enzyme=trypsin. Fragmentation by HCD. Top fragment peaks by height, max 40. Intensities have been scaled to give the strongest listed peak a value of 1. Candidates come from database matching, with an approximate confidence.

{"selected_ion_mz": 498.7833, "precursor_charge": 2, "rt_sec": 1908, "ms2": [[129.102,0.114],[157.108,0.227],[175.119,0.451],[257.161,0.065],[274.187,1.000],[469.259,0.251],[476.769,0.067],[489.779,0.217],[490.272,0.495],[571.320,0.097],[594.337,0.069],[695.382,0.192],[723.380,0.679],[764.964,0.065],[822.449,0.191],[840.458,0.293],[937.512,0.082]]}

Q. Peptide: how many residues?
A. Residue count: 9.

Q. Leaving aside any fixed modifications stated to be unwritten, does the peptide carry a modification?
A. Nope.

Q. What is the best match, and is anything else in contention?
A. RPATPAEVR (prob. 0.99)

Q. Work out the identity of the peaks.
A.
- y1+, 175.119
- y2+, 274.187
- y5+, 571.320
- y8+, 840.458
- b6+, 594.337
- b7+, 723.380
- b8+, 822.449
- y1-H2O+, 157.108
- y2-NH3+, 257.161
- a7+, 695.382
- p-H2O++, 489.779
- p-NH3++, 490.272

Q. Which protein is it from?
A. SH2 domain-containing adapter protein B (SHB, Q15464), residues 169 to 177.